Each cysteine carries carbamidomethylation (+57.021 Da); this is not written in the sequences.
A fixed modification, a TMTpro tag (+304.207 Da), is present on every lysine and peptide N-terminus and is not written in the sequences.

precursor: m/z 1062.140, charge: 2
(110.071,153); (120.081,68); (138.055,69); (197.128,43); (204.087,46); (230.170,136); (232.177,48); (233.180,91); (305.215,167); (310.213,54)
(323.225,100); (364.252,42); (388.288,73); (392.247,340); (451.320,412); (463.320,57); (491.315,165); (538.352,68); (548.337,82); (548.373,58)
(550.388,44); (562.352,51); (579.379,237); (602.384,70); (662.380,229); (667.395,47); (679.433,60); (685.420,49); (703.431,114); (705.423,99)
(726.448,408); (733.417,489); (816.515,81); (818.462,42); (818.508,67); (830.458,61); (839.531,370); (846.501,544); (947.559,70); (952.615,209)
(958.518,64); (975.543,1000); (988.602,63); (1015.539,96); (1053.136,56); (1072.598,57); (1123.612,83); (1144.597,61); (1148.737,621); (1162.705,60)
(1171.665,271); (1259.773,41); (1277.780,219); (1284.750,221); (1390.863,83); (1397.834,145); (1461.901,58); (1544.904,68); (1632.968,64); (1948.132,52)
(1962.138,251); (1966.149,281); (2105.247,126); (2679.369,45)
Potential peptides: {"SVGNAIEPVILFQK": 0.99}
PTMs: only the fixed ones; Theoretical neutral mass: 2122.2647 Da; Intensity explained: 73%; Bonds covered: 13 of 13; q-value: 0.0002; Protein: Microtubule-associated protein 1B (Map1b, P15205); Precursor neutral mass: 2122.265 Da; Order taken from the database: none
Fragment assignments:
975.543 b(7)
1148.737 y(7)
846.501 b(6)
733.417 b(5)
451.320 y(1)
726.448 y(3)
839.531 y(4)
392.247 b(1)
1171.665 b(9)
579.379 y(2)
662.380 b(4)
1284.750 b(10)
1277.780 y(8)
952.615 y(5)
305.215 tag ion
491.315 b(2)
1397.834 b(11)
705.423 a(5)
1390.863 y(9)
548.337 b(3)
1544.904 b(12)
120.081 Imm-F
818.508 a(6)
1632.968 y(12)
958.518 b(7)-NH3
1461.901 y(10)
1072.598 b(8)
463.320 a(2)
1053.136 parent-H2O++
310.213 internal PVI
562.352 y(2)-NH3
197.128 internal PV
364.252 a(1)
1259.773 y(8)-H2O

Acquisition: Sample from Rattus norvegicus. Conditions of this sample: material: hippocampus; time: aged (70 weeks old at start); tmt mix: ethanol gavage and water gavage rats; fraction: 14. The proteins were cleaved with trypsin. Measurements were performed with Q Exactive HF as the instrument.